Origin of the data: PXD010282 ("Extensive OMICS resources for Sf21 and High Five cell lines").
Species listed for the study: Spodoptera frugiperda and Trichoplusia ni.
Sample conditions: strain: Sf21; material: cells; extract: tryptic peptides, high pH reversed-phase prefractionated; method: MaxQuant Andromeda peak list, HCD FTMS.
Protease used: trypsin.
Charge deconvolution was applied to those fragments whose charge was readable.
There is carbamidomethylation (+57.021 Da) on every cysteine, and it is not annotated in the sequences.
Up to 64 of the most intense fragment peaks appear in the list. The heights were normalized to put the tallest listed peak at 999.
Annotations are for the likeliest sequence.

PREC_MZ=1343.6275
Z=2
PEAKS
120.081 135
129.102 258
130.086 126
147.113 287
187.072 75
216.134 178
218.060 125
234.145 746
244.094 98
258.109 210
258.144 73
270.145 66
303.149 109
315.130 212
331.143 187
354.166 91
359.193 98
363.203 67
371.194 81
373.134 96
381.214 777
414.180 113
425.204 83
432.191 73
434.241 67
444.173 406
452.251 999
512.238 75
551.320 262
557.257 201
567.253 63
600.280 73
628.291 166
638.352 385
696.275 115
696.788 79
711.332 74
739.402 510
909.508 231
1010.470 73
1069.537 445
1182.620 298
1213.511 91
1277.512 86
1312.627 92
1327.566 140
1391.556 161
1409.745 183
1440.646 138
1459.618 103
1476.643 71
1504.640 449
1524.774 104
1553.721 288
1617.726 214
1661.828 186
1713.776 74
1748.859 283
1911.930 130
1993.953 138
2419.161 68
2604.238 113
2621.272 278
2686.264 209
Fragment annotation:
120.081 imm F
129.102 y1-H2O
130.086 y1-NH3
147.113 y1
187.072 b2
216.134 y2-H2O
218.060 int(CG)
234.145 y2
244.094 int(DQ)
258.109 int(QE)
258.144 int(SVA)
315.130 b3
331.143 int(ICG)
359.193 int(GITS)
363.203 y3-H2O
371.194 int(QEL)
373.134 int(DQE)
381.214 y3
432.191 int(CGIT)
434.241 y4-H2O
444.173 b4
452.251 y4
551.320 y5
557.257 b5
628.291 b6
638.352 y6
696.275 b12²⁺
711.332 b7-CH4SO
739.402 y7
909.508 y9
1069.537 y10
1182.620 y11
1213.511 b11-CH4SO
1277.512 b11
1391.556 b12
1409.745 y13
1440.646 b13-CH4SO
1476.643 a13
1504.640 b13
1524.774 y14
1553.721 b14-CH4SO
1617.726 b14
1661.828 y15
1748.859 y16
1911.930 y17
2686.264 p
Potential peptides: {"ADQELAM[Oxidation]YSHDNIICGITSVAFSK": "99%"}
Molecular formula: C115H180N30O40S2
Precursor error: -0.4 ppm
Cleavages seen: 21 of 23
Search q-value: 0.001
Order not fixed by the main ion series: A1-D2, G16-I17